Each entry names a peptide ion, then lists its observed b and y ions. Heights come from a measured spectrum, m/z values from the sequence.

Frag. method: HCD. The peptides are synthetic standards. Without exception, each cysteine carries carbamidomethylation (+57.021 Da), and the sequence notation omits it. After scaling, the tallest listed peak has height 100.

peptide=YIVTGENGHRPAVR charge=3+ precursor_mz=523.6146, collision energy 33
175.119 | 10 y1
277.155 | 15 b2
376.223 | 1 b3
396.733 | 1 y7++
442.277 | 5 y4
453.754 | 9 y8++
518.276 | 1 y9++
546.786 | 15 y10++
597.310 | 47 y11++
646.845 | 100 y12++
703.387 | 10 y13++
834.399 | 2 b8

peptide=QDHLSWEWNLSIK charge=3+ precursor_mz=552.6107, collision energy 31
147.113 | 100 y1
191.079 | 6 b3++
260.197 | 40 y2
347.229 | 77 y3
381.152 | 63 b3
448.698 | 5 b7++
460.313 | 26 y4
494.236 | 24 b4
574.356 | 81 y5
581.268 | 25 b5
598.760 | 3 b9++
638.340 | 2 y10++
760.435 | 88 y6
767.347 | 51 b6
889.478 | 24 y7
896.390 | 30 b7
1075.557 | 13 y8
1082.469 | 7 b8
1162.589 | 1 y9
1196.512 | 2 b9

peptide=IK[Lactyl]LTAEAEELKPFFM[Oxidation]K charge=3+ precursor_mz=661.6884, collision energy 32
147.113 | 65 y1
294.148 | 50 y2
314.207 | 100 b2
427.292 | 29 b3
441.217 | 12 y3
528.339 | 4 b4
529.274 | 6 b9++
588.285 | 4 y4
599.376 | 2 b5
628.323 | 13 y10++
685.338 | 52 y5
728.363 | 10 y12++
728.419 | 4 b6
778.887 | 18 y13++
799.456 | 10 b7
813.433 | 13 y6
835.429 | 28 y14++
926.517 | 16 y7
928.499 | 9 b8
935.487 | 16 y15++
1057.541 | 10 b9
1184.602 | 7 y9
1255.639 | 15 y10
1556.766 | 1 y13

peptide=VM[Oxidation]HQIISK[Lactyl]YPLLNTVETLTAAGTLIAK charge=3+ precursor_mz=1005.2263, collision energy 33
147.113 | 14 y1
218.150 | 34 y2
247.111 | 4 b2
331.234 | 29 y3
337.216 | 1 y7++
384.170 | 9 b3
444.318 | 21 y4
512.229 | 42 b4
513.276 | 16 b8++
545.366 | 15 y5
594.808 | 17 b9++
602.387 | 56 y6
625.313 | 64 b5
643.334 | 23 b10++
673.424 | 56 y7
699.876 | 11 b11++
738.397 | 67 b6
744.461 | 51 y8
756.418 | 6 b12++
825.429 | 19 b7
845.509 | 100 y9
863.963 | 7 b14++
958.593 | 38 y10
995.067 | 2 y19++
1025.545 | 58 b8
1028.543 | 3 b17++
1059.641 | 51 y11
1135.609 | 3 b19++
1188.608 | 83 b9
1188.683 | 50 y12
1285.661 | 3 b10
1285.680 | 3 b23++
1287.752 | 34 y13
1388.800 | 18 y14
1398.745 | 17 b11
1398.764 | 17 b25++
1502.842 | 27 y15
1511.829 | 11 b12
1615.927 | 7 y16
1625.872 | 3 b13
1826.063 | 8 y18

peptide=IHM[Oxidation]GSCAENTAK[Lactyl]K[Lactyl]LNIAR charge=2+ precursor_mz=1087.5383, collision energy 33
175.119 | 19 y1
246.156 | 12 y2
251.150 | 100 b2
359.240 | 11 y3
398.186 | 24 b3
473.283 | 19 y4
586.367 | 33 y5
786.483 | 28 y6
986.599 | 20 y7
1057.636 | 30 y8
1158.684 | 20 y9
1272.727 | 41 y10
1401.770 | 23 y11
1472.807 | 28 y12
1776.891 | 15 y15

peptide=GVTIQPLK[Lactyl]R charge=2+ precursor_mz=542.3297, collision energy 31
157.097 | 19 b2
175.119 | 17 y1
258.145 | 38 b3
293.190 | 2 y4++
357.219 | 2 y5++
371.229 | 3 b4
375.235 | 7 y2
413.761 | 1 y6++
464.285 | 2 y7++
488.319 | 2 y3
499.287 | 2 b5
585.372 | 100 y4
713.430 | 62 y5
826.515 | 17 y6
927.562 | 16 y7

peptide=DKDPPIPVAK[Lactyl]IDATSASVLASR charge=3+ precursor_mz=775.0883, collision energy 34
175.119 | 23 y1
244.129 | 10 b2
262.151 | 5 y2
277.134 | 1 b5++
333.188 | 14 y3
359.156 | 16 b3
382.203 | 6 b7++
431.737 | 1 b8++
446.272 | 20 y4
456.209 | 5 b4
467.256 | 1 b9++
545.341 | 13 y5
553.262 | 3 b5
567.314 | 12 b10++
623.856 | 3 b11++
632.373 | 43 y6
666.346 | 58 b6
703.410 | 39 y7
767.412 | 6 b14++
790.442 | 66 y8
829.460 | 6 y16++
846.446 | 2 b16++
862.467 | 9 b8
891.489 | 55 y9
933.504 | 16 b9
939.496 | 3 b18++
962.527 | 43 y10
983.054 | 5 y19++
1077.553 | 100 y11
1133.620 | 18 b10
1190.638 | 42 y12
1246.704 | 4 b11
1361.731 | 2 b12
1390.754 | 9 y13
1461.791 | 9 y14
1657.912 | 3 y16

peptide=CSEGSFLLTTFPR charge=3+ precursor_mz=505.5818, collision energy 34
175.119 | 20 y1
248.070 | 6 b2
272.172 | 22 y2
367.713 | 2 y6++
377.113 | 4 b3
419.240 | 29 y3
434.134 | 4 b4
520.288 | 52 y4
521.166 | 5 b5
621.336 | 100 y5
668.234 | 13 b6
734.420 | 44 y6
781.319 | 5 b7
847.504 | 2 y7

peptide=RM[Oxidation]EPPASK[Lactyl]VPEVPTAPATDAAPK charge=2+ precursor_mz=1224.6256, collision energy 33
147.113 | 12 y1
244.166 | 100 y2
315.203 | 21 y3
386.240 | 28 y4
433.186 | 26 b3
770.404 | 30 y8
841.441 | 8 y9
985.477 | 8 b8
1039.542 | 47 y11
1084.546 | 53 b9
1310.641 | 13 b11
1364.706 | 43 y14
1409.709 | 42 b12
1678.847 | 21 b15

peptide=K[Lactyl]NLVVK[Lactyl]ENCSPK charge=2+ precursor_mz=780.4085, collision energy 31
147.113 | 100 y1
244.166 | 60 y2
315.166 | 89 b2
331.198 | 6 y3
428.250 | 98 b3
527.319 | 14 b4
566.787 | 5 y9++
626.387 | 4 b5